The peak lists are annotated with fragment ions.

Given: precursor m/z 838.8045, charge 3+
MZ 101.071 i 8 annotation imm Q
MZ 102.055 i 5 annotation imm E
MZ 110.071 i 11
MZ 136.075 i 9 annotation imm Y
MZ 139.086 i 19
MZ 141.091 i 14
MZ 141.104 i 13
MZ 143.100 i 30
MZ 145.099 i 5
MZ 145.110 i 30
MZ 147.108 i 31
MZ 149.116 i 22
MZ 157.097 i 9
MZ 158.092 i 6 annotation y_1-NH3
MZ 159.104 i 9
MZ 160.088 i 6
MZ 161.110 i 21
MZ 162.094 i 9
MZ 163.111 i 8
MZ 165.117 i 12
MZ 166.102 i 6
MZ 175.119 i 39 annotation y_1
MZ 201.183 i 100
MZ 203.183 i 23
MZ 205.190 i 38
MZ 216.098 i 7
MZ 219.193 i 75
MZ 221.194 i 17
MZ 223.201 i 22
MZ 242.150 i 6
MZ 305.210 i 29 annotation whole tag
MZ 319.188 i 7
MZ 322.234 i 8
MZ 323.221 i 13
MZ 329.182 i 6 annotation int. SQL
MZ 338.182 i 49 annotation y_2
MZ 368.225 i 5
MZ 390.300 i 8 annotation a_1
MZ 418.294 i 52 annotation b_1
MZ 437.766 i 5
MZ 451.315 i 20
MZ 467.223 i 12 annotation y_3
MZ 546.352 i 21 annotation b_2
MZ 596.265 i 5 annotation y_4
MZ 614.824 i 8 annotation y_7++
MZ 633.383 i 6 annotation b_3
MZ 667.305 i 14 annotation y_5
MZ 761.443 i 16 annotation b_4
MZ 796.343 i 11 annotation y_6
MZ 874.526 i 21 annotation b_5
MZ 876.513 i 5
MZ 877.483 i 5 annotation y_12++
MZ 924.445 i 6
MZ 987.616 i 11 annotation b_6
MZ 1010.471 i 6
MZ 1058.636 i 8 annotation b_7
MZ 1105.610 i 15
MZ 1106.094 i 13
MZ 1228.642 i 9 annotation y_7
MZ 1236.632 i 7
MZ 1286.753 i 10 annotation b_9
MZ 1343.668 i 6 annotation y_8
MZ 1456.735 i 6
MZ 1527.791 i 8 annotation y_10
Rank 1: [+304.2054]-LQSQLLALDK[+304.2054]EAEEYR (0.99)
Chemical formula: C97[13C]14H184N28[15N]2O35
Mass error: -1.4 ppm
Explained intensity: 37%
Bond coverage: 15 of 15
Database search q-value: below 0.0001
Observed mass: 2513.392 Da

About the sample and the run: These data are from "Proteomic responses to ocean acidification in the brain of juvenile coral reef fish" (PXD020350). Derived from Acanthochromis polyacanthus. The study examines how elevated CO2 (short-term, long-term developmental and inter-generational exposure) affects the brain proteome of 5-week-old juvenile spiny damselfish whose parents were either behaviourally sensitive or tolerant to elevated CO2. Pools of three brains per treatment and parental phenotype were labelled with iTRAQ 8-plex, giving two experiments (two family lines) each mixing four CO2 treatments for two parental phenotypes. Conditions of this sample: material: whole brain; time: juvenile, 5 weeks old; extract: protein, tryptic peptides, SCX fractionated; mixed channels: control and elevated CO2 (short-term, long-term, inter-generational) for sensitive and tolerant parental phenotypes. Digestion enzyme: trypsin. Run on Q Exactive HF.